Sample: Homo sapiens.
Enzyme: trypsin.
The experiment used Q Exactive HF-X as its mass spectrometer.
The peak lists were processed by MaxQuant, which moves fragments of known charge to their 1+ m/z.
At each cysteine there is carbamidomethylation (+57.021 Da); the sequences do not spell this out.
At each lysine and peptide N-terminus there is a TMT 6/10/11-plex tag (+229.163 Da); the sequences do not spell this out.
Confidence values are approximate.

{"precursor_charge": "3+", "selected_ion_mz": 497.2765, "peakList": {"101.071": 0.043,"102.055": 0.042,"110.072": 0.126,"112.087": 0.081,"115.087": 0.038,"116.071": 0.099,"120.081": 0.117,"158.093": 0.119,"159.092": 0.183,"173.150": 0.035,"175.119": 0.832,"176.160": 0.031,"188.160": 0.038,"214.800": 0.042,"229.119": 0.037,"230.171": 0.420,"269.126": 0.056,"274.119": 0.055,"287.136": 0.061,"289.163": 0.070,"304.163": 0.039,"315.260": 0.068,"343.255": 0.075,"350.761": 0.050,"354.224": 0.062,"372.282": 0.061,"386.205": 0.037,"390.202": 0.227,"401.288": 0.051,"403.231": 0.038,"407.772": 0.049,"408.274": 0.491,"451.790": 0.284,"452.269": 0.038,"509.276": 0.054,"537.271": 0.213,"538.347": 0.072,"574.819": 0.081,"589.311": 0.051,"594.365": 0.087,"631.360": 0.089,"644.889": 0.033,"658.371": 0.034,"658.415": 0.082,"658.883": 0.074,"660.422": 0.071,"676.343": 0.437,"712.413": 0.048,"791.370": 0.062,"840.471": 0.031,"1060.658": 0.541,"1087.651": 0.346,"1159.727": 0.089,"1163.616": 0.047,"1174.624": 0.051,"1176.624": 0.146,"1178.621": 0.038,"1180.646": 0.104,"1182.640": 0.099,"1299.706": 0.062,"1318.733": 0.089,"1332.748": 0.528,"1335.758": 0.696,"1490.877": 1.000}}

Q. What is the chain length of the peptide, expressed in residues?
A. It contains 10 residues.

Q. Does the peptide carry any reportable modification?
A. The answer is no.

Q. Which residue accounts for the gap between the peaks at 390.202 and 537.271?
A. Difference 147.069, in line with phenylalanine (F) (residue mass 147.068).

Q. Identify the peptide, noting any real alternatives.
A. CFIQSSHLIR, high

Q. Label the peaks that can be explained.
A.
  101.071 imm Q
  110.072 imm H
  112.087 imm R-NH3
  120.081 imm F
  158.093 y1-NH3
  175.119 y1
  230.171 tag ion
  390.202 b1
  401.288 y3
  509.276 a2
  537.271 b2
  538.347 y4
  712.413 y6
  840.471 y7

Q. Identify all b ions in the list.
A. b1 and b2.

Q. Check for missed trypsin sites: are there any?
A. No site was missed.

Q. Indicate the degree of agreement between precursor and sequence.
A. Expected m/z 497.2764; deviation +0.2 ppm.